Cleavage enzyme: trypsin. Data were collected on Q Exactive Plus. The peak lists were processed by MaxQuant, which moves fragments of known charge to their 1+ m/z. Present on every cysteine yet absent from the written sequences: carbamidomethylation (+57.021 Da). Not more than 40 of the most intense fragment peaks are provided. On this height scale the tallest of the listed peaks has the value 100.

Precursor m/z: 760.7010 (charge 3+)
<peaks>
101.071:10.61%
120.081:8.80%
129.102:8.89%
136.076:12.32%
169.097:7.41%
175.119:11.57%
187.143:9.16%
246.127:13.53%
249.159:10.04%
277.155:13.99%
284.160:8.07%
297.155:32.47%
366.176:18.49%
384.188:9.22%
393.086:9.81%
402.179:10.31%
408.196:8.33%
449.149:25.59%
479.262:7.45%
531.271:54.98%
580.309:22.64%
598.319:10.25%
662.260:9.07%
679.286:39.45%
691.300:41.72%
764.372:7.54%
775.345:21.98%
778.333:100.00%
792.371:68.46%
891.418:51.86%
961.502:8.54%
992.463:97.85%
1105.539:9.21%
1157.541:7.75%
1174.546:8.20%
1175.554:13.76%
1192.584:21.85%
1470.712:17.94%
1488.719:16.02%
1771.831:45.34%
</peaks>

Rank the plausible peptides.
CLQNYIPAQSLTLSCPVCR [almost certain]

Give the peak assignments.
mz,ion
101.07,imm Q
136.08,imm Y
169.10,internal-PA
175.12,y1
246.13,a2
249.16,internal-YI-CO
277.16,internal-YI
297.16,internal-PAQ
384.19,internal-PAQS
402.18,b3
531.27,y4
598.32,internal-PAQSLT
662.26,b5-NH3
679.29,b5
691.30,y5
764.37,a6
775.35,b6-NH3
778.33,y6
792.37,b6
891.42,y7
992.46,y8
1105.54,y9
1157.54,b10-H2O
1175.55,b10
1192.58,y10
1470.71,y13-H2O
1488.72,y13

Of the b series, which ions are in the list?
b3, b5, b6 and b10.

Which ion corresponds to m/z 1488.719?
The ion at m/z 1488.719 is y13, corresponding to the last 13 residues (PAQSLTLSCPVCR), charge 1+.